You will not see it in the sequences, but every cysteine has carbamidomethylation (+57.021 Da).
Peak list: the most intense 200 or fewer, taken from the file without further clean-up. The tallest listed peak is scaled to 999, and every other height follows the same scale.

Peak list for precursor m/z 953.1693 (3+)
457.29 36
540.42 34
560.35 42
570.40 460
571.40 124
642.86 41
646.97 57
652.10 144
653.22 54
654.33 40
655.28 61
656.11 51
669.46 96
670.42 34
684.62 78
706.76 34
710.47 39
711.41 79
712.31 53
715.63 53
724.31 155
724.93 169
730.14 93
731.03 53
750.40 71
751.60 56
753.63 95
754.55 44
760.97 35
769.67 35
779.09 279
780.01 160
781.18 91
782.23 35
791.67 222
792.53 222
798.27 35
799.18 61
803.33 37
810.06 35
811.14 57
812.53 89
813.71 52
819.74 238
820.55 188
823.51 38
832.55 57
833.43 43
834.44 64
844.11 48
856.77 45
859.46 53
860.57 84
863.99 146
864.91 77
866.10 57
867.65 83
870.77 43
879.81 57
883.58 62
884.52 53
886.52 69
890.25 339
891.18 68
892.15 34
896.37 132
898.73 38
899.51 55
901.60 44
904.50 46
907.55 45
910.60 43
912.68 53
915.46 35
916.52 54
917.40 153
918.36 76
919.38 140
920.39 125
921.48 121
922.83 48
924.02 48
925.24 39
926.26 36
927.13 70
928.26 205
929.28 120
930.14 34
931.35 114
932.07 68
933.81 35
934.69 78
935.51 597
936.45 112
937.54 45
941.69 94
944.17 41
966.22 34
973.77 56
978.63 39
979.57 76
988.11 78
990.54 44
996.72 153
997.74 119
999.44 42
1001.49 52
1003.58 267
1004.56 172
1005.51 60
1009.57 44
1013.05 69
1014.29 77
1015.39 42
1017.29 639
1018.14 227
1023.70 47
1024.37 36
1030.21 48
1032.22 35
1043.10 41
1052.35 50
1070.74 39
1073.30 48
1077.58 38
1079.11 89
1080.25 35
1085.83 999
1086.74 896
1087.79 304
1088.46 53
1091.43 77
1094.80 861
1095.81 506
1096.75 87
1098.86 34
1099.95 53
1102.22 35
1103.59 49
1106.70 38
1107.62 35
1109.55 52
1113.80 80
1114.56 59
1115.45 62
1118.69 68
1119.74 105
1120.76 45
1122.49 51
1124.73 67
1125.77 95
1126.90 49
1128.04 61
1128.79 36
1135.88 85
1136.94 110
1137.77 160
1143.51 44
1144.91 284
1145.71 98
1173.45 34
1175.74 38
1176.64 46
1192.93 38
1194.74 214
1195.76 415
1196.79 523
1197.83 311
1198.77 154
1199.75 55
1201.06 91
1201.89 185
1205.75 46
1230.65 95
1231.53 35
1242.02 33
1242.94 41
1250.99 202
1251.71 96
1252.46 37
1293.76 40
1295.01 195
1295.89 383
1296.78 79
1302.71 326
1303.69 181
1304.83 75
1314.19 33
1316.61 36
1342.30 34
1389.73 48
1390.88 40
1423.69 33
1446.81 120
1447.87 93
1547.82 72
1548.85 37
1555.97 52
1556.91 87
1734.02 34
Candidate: NSGVVKVQAIKWTGSPSDGNYVPQLGR
Confidence: 99%
PTMs: none | Bonds covered: 15 of 26 | Protein match: Flagellar associated protein (CHLRE_02g077800v5, A0A2K3E0C1) | Protein's organism: Chlamydomonas reinhardtii | Precursor neutral mass: 2856.486 Da | Order taken from the database: N1-V4, K6-Q8, P16-S17, G19-N20, P23-R27
Explained peaks: b5 at 457.29 | y5 at 570.40 | y5 13C at 571.40 | y12++ at 652.10 | y6 at 669.46 | y6 13C at 670.42 | y14++ at 724.31 | b8 at 812.53 | b8 13C at 813.71 | y7 at 832.55 | y16++ at 867.65 | b9 at 883.58 | b18++ at 928.26 | b10 at 996.72 | b10 13C at 997.74 | y9 at 1003.58 | y9 13C at 1004.56 | b21++ at 1094.80 | y10 at 1118.69 | b11 at 1124.73 | b22++ at 1144.91 | y22++ at 1201.06 | y23++ at 1250.99 | y12 at 1302.71 | y12 13C at 1303.69 | y13 at 1389.73 | y13 13C at 1390.88 | y14 at 1446.81 | y14 13C at 1447.87 | y15 at 1547.82 | y15 13C at 1548.85 | b15 at 1555.97

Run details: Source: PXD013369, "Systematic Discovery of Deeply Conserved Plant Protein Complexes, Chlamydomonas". Organism: Chlamydomonas reinhardtii. The sample: run type: fraction series; strain: UTEX 2337 (cell wall-less); material: whole cells; extract: nuclear extract (CelLytic PN kit); method: size exclusion fractionation (BioSep-SEC-s4000), Orbitrap Fusion; fraction: 27. Digest: trypsin. Fragment tolerance: 0.5 m/z.